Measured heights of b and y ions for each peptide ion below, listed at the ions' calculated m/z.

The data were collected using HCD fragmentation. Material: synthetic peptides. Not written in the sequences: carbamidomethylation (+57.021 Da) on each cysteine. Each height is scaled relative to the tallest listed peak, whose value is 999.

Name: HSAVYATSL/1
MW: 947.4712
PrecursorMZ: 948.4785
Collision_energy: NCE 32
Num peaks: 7
225.098 641 b2
296.135 611 b3
395.204 999 b4
558.267 539 b5
629.304 423 b6
730.352 181 b7
817.384 73 b8

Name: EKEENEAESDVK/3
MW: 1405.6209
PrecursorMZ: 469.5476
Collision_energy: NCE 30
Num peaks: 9
147.113 449 y1
246.181 620 y2
361.208 107 y3
446.206 109 y8^2
448.240 544 y4
577.283 999 y5
630.273 171 b5
648.320 709 y6
759.316 204 b6

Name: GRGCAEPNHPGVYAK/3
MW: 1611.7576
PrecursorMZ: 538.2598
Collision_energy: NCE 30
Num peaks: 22
147.113 401 y1
218.150 155 y2
317.682 191 y6^2
364.661 72 b7^2
381.213 104 y3
386.211 126 y7^2
490.212 471 b9^2
491.759 300 y9^2
502.219 104 b5
537.303 97 y5
538.738 899 b10^2
567.249 170 b11^2
616.783 394 b12^2
631.262 600 b6
634.356 999 y6
698.315 390 b13^2
700.325 93 y13^2
733.833 385 b14^2
771.415 87 y7
842.357 570 b8
979.416 213 b9
982.510 86 y9

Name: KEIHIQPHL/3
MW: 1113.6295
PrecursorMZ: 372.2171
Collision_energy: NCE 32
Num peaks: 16
132.102 366 y1
254.648 30 b4^2
269.161 999 y2
311.190 94 b5^2
366.214 892 y3
371.229 82 b3
372.711 579 y6^2
375.219 81 b6^2
429.253 78 y7^2
492.275 138 b8^2
493.775 68 y8^2
494.272 170 y4
508.288 320 b4
607.356 171 y5
744.415 112 y6
749.430 52 b6

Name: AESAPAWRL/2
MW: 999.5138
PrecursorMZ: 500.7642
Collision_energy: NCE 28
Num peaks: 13
132.102 28 y1
201.087 330 b2
288.119 145 b3
288.203 17 y2
321.690 307 y5^2
357.208 20 y6^2
359.156 27 b4
474.282 38 y3
545.319 59 y4
642.372 999 y5
713.409 106 y6
800.441 636 y7
929.484 15 y8

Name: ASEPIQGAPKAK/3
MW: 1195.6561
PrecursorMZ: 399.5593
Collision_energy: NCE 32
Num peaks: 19
147.113 153 y1
159.076 359 b2
218.150 285 y2
222.152 131 y4^2
257.671 17 y5^2
286.182 32 y6^2
288.119 18 b3
346.245 92 y3
350.211 82 y7^2
385.172 40 b4
406.753 84 y8^2
443.298 999 y4
455.279 380 y9^2
498.256 25 b5
514.335 114 y5
571.356 750 y6
699.415 456 y7
812.499 181 y8
909.552 88 y9

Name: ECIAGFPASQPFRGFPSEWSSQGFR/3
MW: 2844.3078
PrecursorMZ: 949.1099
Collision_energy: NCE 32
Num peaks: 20
175.119 172 y1
290.081 589 b2
403.165 130 b3
474.202 46 b4
590.773 31 y10^2
594.299 26 y5
678.292 38 b6
681.331 29 y6
867.411 121 y7
892.929 145 y15^2
996.453 25 y8
1000.474 62 y17^2
1035.993 55 y18^2
1084.519 999 y19^2
1158.053 87 y20^2
1180.538 147 y10
1186.564 331 y21^2
1222.083 361 y22^2
1278.625 119 y23^2
1384.628 60 y12